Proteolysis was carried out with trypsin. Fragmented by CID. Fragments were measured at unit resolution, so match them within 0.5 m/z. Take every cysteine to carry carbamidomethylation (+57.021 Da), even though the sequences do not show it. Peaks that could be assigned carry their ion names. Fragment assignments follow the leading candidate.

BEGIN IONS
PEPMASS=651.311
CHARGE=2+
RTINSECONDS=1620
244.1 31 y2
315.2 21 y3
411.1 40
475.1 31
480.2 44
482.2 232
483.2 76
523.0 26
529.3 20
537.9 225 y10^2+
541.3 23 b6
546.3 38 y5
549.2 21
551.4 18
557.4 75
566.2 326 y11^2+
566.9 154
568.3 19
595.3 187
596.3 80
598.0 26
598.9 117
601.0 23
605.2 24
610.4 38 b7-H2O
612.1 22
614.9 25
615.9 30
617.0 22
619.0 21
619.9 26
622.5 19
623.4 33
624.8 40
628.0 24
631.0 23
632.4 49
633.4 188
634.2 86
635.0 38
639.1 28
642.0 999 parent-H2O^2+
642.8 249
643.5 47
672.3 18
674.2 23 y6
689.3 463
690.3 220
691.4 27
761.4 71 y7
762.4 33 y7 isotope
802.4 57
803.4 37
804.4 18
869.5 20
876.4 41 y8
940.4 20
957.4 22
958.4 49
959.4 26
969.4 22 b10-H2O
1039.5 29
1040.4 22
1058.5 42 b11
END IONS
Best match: GLGPTDSQACAPK (confidence 0.99)
Calculated monoisotopic mass: 1300.6082 Da | Matched intensity: 38% | Cleavages seen: 8 of 12 | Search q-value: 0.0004 | Observed mass: 1300.607 Da